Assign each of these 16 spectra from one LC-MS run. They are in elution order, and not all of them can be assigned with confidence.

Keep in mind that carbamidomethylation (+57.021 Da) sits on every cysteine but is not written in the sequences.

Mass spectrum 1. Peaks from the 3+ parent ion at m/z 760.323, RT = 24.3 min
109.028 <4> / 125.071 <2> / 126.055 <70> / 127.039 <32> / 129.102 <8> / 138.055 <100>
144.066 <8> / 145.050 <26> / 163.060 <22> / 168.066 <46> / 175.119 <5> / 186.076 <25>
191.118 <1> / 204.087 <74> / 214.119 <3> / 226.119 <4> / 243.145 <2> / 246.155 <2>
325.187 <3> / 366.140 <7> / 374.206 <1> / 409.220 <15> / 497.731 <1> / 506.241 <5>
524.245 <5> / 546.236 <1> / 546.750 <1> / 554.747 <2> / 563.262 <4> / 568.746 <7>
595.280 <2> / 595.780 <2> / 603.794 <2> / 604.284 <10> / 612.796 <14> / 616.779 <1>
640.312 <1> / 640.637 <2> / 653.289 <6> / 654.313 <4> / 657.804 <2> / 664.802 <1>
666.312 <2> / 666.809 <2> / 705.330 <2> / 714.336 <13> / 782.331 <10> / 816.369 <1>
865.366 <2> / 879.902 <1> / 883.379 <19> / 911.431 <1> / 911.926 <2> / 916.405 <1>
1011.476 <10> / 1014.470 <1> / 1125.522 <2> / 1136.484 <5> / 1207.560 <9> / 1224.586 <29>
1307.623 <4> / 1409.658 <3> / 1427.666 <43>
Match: VN[Glycan:HexNAc2Hex4]KTEEDYAR (probable, 90%)
Cleavages seen: 9 of 9
Order not fixed by the main ion series: none
Ion assignments:
138.055: oxonium HexNAc fragment
144.066: oxonium HexNAc fragment
168.066: oxonium HexNAc-2H2O
175.119: y1
186.076: oxonium HexNAc-H2O
204.087: oxonium HexNAc
214.119: b2
243.145: internal-NK
246.155: y2
325.187: b3-NH3
366.140: oxonium HexHexNAc
409.220: y3
497.731: y8-NH3²⁺
506.241: y8²⁺
524.245: y4
554.747: y9-NH3²⁺
563.262: y9²⁺
612.796: Y0²⁺
653.289: y5
714.336: Y1²⁺
782.331: y6
816.369: b7
865.366: y7-H2O
883.379: y7
1011.476: y8
1125.522: y9
1224.586: Y0
1427.666: Y1

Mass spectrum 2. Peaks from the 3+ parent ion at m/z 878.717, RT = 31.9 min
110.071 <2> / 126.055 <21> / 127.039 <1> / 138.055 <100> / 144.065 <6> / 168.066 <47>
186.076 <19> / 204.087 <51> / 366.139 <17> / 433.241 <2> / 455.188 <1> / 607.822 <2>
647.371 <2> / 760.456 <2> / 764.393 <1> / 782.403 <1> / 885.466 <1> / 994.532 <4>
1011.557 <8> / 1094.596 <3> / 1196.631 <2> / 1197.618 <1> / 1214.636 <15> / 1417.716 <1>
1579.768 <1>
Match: HN[Glycan:HexNAc4Hex5]LTITQGK (probable, 90%)
Cleavages seen: 3 of 8
Order not fixed by the main ion series: H1-N2, T4-I5, T6-K9
Ion assignments:
110.071: imm(H)
138.055: oxonium HexNAc fragment
144.065: oxonium HexNAc fragment
168.066: oxonium HexNAc-2H2O
186.076: oxonium HexNAc-H2O
204.087: oxonium HexNAc
366.139: oxonium HexHexNAc
433.241: y4
607.822: Y1²⁺
647.371: y6
760.456: y7
1011.557: Y0
1214.636: Y1
1417.716: Y2
1579.768: Y3

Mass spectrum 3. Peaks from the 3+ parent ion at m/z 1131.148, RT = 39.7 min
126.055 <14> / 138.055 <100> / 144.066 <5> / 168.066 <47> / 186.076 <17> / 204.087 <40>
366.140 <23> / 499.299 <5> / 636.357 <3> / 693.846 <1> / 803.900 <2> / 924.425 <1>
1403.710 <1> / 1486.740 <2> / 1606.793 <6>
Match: unidentified

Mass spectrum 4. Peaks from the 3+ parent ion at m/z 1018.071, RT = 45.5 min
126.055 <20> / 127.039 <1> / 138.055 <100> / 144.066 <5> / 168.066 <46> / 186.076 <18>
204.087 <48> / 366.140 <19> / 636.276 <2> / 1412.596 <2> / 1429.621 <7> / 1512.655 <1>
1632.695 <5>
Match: not identified

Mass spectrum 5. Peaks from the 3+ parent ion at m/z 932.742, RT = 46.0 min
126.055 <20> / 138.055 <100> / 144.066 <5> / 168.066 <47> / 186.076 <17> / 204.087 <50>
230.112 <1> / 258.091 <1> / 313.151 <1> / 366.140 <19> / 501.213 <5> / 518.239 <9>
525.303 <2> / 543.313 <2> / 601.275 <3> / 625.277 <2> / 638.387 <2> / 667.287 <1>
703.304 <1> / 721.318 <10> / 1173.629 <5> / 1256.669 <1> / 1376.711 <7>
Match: LVTQTIPCN[Glycan:HexNAc4Hex5]K (probable, 90%)
Cleavages seen: 2 of 9
Order not fixed by the main ion series: L1-T5, P7-K10
Ion assignments:
138.055: oxonium HexNAc fragment
144.066: oxonium HexNAc fragment
168.066: oxonium HexNAc-2H2O
186.076: oxonium HexNAc-H2O
204.087: oxonium HexNAc
230.112: internal-TQ
258.091: internal-PC
366.140: oxonium HexHexNAc
501.213: y4-NH3
518.239: y4
525.303: b5-H2O
543.313: b5
638.387: b6-H2O
1173.629: Y0
1376.711: Y1

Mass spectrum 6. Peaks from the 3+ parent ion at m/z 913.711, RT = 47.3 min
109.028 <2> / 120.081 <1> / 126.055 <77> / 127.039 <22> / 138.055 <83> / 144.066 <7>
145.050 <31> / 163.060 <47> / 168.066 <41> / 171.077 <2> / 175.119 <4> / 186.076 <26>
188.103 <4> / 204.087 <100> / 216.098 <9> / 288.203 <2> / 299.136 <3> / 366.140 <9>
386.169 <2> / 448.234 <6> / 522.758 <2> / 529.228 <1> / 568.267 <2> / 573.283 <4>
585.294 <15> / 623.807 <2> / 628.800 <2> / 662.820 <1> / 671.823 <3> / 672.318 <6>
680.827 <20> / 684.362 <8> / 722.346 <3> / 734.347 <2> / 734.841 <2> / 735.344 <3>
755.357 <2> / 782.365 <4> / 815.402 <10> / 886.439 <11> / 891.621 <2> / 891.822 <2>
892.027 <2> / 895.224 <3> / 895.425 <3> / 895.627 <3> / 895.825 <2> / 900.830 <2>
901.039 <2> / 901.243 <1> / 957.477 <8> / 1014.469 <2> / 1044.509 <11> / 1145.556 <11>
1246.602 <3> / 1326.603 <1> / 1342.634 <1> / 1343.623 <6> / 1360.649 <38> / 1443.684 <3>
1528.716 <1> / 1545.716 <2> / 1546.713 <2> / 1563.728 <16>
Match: N[Glycan:HexNAc2Hex6]TTSAAMVHCLR (probable, 90%)
Cleavages seen: 11 of 11
Order not fixed by the main ion series: none
Ion assignments:
138.055: oxonium HexNAc fragment
144.066: oxonium HexNAc fragment
168.066: oxonium HexNAc-2H2O
175.119: y1
186.076: oxonium HexNAc-H2O
188.103: a2
204.087: oxonium HexNAc
216.098: b2
288.203: y2
299.136: b3-H2O
366.140: oxonium HexHexNAc
386.169: b4-H2O
448.234: y3
522.758: y9²⁺
529.228: b6-NH3
568.267: y4-NH3
573.283: y10²⁺
585.294: y4
623.807: y11²⁺
680.827: Y0²⁺
684.362: y5
782.365: Y1²⁺
815.402: y6
886.439: y7
957.477: y8
1044.509: y9
1145.556: y10
1246.602: y11
1360.649: Y0
1563.728: Y1

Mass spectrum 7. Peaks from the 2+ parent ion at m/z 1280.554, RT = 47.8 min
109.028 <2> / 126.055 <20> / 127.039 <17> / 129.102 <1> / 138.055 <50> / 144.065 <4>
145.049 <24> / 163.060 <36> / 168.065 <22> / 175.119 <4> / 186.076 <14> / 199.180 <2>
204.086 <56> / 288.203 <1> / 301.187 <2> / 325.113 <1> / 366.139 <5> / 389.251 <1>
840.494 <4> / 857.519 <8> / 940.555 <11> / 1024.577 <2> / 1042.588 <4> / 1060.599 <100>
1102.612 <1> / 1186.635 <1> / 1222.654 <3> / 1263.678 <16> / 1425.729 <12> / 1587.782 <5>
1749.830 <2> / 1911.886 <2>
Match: LLN[Glycan:HexNAc2Hex8]QTLR (probable, 90%)
Cleavages seen: 3 of 6
Order not fixed by the main ion series: L1-Q4
Ion assignments:
138.055: oxonium HexNAc fragment
144.065: oxonium HexNAc fragment
168.065: oxonium HexNAc-2H2O
175.119: y1
186.076: oxonium HexNAc-H2O
199.180: a2
204.086: oxonium HexNAc
288.203: y2
366.139: oxonium HexHexNAc
389.251: y3
857.519: Y0
1060.599: Y1
1263.678: Y2
1425.729: Y3
1587.782: Y4
1749.830: Y5

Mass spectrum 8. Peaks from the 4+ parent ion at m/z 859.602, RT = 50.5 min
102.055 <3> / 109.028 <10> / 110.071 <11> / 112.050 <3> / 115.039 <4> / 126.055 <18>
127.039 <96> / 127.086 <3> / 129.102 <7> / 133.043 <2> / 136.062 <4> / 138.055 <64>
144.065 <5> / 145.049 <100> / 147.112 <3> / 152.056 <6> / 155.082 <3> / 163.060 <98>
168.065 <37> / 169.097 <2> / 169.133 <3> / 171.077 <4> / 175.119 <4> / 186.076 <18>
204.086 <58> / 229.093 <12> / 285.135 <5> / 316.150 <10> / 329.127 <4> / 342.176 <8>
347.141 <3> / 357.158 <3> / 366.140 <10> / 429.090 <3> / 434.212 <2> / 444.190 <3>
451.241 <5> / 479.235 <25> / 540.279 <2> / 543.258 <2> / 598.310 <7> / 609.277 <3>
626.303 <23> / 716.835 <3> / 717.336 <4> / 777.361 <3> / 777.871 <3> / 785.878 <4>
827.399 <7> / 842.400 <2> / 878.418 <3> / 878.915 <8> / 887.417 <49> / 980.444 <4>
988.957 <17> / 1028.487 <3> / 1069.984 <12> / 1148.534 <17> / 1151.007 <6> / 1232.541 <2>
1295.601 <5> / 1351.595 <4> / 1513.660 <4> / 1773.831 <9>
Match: NNIHFPGHN[Glycan:HexNAc2Hex9]YTTR (probable, 90%)
Cleavages seen: 6 of 12
Order not fixed by the main ion series: P6-N9, Y10-T12
Ion assignments:
110.071: imm(H)
127.086: internal-PG-CO
138.055: oxonium HexNAc fragment
144.065: oxonium HexNAc fragment
155.082: internal-PG
168.065: oxonium HexNAc-2H2O
175.119: y1
186.076: oxonium HexNAc-H2O
204.086: oxonium HexNAc
229.093: b2
285.135: internal-HF
342.176: b3
366.140: oxonium HexHexNAc
451.241: a4
479.235: b4
540.279: y4
598.310: a5
609.277: b5-NH3
626.303: b5
785.878: Y0²⁺
887.417: Y1²⁺
988.957: Y2²⁺
1069.984: Y3²⁺
1151.007: Y4²⁺
1773.831: Y1

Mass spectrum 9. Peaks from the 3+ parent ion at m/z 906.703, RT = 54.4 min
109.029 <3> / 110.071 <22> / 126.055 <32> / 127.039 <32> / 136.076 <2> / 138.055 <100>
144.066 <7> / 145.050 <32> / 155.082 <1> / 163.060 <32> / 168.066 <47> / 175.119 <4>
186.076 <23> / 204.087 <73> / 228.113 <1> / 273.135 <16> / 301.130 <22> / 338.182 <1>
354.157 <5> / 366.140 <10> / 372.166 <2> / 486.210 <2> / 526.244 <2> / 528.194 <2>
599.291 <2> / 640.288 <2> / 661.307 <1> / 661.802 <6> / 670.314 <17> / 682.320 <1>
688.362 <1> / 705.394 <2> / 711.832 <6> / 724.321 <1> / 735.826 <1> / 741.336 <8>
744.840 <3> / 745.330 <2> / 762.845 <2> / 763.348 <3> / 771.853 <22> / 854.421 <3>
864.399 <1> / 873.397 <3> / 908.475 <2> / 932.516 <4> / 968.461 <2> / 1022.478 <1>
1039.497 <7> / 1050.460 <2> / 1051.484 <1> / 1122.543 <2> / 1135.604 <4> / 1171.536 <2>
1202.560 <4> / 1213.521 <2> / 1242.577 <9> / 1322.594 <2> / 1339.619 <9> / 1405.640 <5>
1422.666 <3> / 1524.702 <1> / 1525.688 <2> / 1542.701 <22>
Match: HYAN[Glycan:HexNAc2Hex6]ITNGMYR (probable, 90%)
Cleavages seen: 9 of 10
Order not fixed by the main ion series: G8-M9
Ion assignments:
110.071: imm(H)
136.076: imm(Y)
138.055: oxonium HexNAc fragment
144.066: oxonium HexNAc fragment
168.066: oxonium HexNAc-2H2O
175.119: y1
186.076: oxonium HexNAc-H2O
204.087: oxonium HexNAc
273.135: a2
301.130: b2
338.182: y2
354.157: b3-H2O
366.140: oxonium HexHexNAc
372.166: b3
486.210: b4
526.244: y4
528.194: oxonium Hex2HexNAc
599.291: b5
640.288: y5
670.314: Y0²⁺
741.336: y6
771.853: Y1²⁺
854.421: y7
873.397: Y2²⁺
968.461: y8
1022.478: y9-NH3
1039.497: y9
1202.560: y10
1339.619: Y0
1542.701: Y1

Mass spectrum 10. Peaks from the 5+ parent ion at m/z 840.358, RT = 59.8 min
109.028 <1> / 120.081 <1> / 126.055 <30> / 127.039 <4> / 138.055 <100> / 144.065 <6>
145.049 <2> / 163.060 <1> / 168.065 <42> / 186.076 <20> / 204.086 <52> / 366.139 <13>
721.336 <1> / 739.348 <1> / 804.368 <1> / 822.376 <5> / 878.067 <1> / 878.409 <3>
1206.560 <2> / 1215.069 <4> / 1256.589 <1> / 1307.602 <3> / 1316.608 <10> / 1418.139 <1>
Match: no reliable match

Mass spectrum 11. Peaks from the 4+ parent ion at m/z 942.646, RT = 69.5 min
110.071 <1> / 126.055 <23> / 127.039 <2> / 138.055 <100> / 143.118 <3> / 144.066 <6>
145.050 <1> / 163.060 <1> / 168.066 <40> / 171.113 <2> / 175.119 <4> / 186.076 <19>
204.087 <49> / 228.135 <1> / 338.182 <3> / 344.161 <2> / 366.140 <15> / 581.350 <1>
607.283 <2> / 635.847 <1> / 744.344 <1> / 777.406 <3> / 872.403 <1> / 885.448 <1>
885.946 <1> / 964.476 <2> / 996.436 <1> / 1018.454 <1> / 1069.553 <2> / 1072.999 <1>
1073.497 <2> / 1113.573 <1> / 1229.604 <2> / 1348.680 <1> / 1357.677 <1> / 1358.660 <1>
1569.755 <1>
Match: unknown

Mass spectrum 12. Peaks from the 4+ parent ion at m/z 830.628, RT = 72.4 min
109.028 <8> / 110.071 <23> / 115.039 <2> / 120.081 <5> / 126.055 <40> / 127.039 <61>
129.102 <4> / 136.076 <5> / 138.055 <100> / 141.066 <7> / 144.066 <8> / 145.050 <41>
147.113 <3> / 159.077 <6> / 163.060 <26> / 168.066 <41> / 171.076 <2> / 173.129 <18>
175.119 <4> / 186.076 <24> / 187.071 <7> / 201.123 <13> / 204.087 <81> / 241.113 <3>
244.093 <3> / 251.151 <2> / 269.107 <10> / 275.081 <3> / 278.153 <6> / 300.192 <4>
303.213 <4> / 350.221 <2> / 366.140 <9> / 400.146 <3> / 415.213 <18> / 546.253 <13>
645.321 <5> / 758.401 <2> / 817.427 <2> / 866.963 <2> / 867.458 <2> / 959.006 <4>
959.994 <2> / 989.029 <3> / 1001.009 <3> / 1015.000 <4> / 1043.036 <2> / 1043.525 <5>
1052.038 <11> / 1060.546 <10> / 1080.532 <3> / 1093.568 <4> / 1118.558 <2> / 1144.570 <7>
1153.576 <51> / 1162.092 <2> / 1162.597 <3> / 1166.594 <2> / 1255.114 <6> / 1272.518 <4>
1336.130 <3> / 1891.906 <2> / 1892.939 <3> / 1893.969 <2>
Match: ADGSGSVVLRN[Glycan:HexNAc2Hex5]STTLVMHMK (probable, 90%)
Cleavages seen: 8 of 19
Order not fixed by the main ion series: A1-D2, S4-T14
Ion assignments:
110.071: imm(H)
129.102: y1-H2O
138.055: oxonium HexNAc fragment
144.066: oxonium HexNAc fragment
147.113: y1
159.077: a2
168.066: oxonium HexNAc-2H2O
186.076: oxonium HexNAc-H2O
187.071: b2
204.087: oxonium HexNAc
241.113: internal-MH-CO
244.093: b3
269.107: internal-MH
278.153: y2
366.140: oxonium HexHexNAc
400.146: internal-MHM
415.213: y3
546.253: y4
645.321: y5
758.401: y6
959.006: y18²⁺
1052.038: Y0²⁺
1153.576: Y1²⁺
1255.114: Y2²⁺

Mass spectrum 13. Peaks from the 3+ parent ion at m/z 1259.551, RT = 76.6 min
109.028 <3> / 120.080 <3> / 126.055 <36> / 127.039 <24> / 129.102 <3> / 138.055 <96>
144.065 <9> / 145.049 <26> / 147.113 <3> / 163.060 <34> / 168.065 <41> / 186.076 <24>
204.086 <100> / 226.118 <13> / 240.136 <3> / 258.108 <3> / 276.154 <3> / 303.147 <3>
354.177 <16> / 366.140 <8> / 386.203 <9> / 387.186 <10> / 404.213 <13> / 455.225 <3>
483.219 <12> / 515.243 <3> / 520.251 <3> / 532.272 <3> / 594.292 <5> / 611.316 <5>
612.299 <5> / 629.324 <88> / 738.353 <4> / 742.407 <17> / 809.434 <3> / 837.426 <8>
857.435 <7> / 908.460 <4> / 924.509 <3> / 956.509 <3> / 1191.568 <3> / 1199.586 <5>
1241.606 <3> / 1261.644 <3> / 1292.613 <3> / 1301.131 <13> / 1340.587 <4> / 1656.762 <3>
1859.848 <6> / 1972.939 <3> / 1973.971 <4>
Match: YRAEFAVAN[Glycan:HexNAc2Hex6]DTGFVDIPQQEK (probable, 90%)
Cleavages seen: 13 of 20
Order not fixed by the main ion series: Y1-E4, F5-A6, N9-D10, T11-F13
Ion assignments:
120.080: imm(F)
129.102: y1-H2O
138.055: oxonium HexNAc fragment
144.065: oxonium HexNAc fragment
147.113: y1
168.065: oxonium HexNAc-2H2O
186.076: oxonium HexNAc-H2O
204.086: oxonium HexNAc
226.118: internal-PQ
258.108: internal-QE
276.154: y2
303.147: b2-NH3
354.177: internal-PQQ
366.140: oxonium HexHexNAc
386.203: y3-H2O
387.186: y3-NH3
404.213: y3
483.219: internal-PQQE
515.243: y4-NH3
520.251: b4
532.272: y4
611.316: y5-H2O
612.299: y5-NH3
629.324: y5
738.353: b6
742.407: y6
809.434: a7
837.426: b7
857.435: y7
908.460: b8
956.509: y8
1199.586: Y0²⁺
1261.644: y11
1301.131: Y1²⁺
1656.762: b15

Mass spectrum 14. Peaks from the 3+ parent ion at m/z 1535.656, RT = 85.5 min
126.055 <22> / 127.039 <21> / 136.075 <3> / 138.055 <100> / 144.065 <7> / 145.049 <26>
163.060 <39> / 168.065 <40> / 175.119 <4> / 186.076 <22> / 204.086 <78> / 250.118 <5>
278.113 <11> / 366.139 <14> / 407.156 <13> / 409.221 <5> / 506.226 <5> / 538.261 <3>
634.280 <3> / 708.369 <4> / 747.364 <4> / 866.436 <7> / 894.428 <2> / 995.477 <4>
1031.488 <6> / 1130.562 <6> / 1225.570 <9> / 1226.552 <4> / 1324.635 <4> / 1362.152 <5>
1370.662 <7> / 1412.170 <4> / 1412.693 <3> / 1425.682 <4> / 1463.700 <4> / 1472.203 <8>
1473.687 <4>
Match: NYEVQLFHVN[Glycan:HexNAc2Hex9]ATVTEEGTGLEFSR (probable, 90%)
Cleavages seen: 17 of 23
Order not fixed by the main ion series: N1-Y2, N10-A11, T14-E15, G17-T18, G19-L20, F22-S23
Ion assignments:
136.075: imm(Y)
138.055: oxonium HexNAc fragment
144.065: oxonium HexNAc fragment
168.065: oxonium HexNAc-2H2O
175.119: y1
186.076: oxonium HexNAc-H2O
204.086: oxonium HexNAc
250.118: a2
278.113: b2
366.139: oxonium HexHexNAc
407.156: b3
409.221: y3
506.226: b4
538.261: y4
634.280: b5
708.369: y6
747.364: b6
866.436: y8
894.428: b7
995.477: y9
1031.488: b8
1130.562: b9
1225.570: y11
1324.635: y12
1370.662: Y0²⁺
1425.682: y13
1472.203: Y1²⁺

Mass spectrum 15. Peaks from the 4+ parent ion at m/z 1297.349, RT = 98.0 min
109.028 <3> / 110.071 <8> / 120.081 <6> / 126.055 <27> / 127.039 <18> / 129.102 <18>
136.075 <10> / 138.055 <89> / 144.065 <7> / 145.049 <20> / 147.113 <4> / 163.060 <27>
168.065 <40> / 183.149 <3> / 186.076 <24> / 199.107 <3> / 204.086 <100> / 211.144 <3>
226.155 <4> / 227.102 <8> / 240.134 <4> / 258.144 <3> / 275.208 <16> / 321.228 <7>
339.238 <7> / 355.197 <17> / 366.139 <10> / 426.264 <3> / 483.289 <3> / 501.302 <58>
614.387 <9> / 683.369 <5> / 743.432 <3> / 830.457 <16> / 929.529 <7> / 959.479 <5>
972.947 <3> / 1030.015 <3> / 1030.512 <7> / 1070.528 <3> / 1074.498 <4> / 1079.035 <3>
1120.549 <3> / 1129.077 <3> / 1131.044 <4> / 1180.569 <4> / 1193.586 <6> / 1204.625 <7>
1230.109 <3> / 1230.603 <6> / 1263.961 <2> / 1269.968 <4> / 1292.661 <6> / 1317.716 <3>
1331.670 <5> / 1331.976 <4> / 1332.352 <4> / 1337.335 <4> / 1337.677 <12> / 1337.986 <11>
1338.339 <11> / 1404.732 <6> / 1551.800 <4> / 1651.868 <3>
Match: no confident match

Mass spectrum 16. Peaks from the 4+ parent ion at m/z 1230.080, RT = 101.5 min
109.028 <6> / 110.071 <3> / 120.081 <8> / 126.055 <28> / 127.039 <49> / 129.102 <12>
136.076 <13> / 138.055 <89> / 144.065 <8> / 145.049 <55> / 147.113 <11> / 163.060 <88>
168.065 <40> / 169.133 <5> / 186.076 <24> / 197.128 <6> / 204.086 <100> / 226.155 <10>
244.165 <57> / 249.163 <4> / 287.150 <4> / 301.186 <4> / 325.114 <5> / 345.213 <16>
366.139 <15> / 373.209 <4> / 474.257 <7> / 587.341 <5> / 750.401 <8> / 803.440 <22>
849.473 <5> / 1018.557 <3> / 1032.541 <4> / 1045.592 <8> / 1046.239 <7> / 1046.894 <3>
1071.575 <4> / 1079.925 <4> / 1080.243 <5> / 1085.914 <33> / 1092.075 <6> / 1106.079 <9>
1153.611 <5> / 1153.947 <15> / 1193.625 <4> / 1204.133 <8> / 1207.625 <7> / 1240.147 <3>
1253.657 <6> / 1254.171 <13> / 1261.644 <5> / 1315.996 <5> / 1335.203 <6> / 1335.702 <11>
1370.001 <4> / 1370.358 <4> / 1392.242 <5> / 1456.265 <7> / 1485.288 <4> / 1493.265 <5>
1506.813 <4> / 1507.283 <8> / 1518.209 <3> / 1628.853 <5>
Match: FRVVSVDISFRPLN[Glycan:HexNAc2Hex9]ETFPVVYIETPK (probable, 90%)
Cleavages seen: 9 of 25
Order not fixed by the main ion series: F1-D7, I8-F17, P18-V19
Ion assignments:
120.081: imm(F)
129.102: y1-H2O
136.076: imm(Y)
138.055: oxonium HexNAc fragment
144.065: oxonium HexNAc fragment
147.113: y1
168.065: oxonium HexNAc-2H2O
169.133: internal-PV-CO
186.076: oxonium HexNAc-H2O
197.128: internal-PV
204.086: oxonium HexNAc
226.155: y2-H2O
244.165: y2
287.150: b2-NH3
345.213: y3
366.139: oxonium HexHexNAc
474.257: y4
587.341: y5
750.401: y6
803.440: b7
849.473: y7
1045.592: y9
1085.914: Y1³⁺
1153.611: Y2³⁺
1153.947: Y2³⁺ iso1
1207.625: Y3³⁺
1261.644: Y4³⁺

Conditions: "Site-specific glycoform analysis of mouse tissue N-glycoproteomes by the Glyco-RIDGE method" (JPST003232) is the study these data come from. Species: Mus musculus. Sample conditions: material: liver. Cleavage enzyme: trypsin. MS used: LTQ Orbitrap Velos.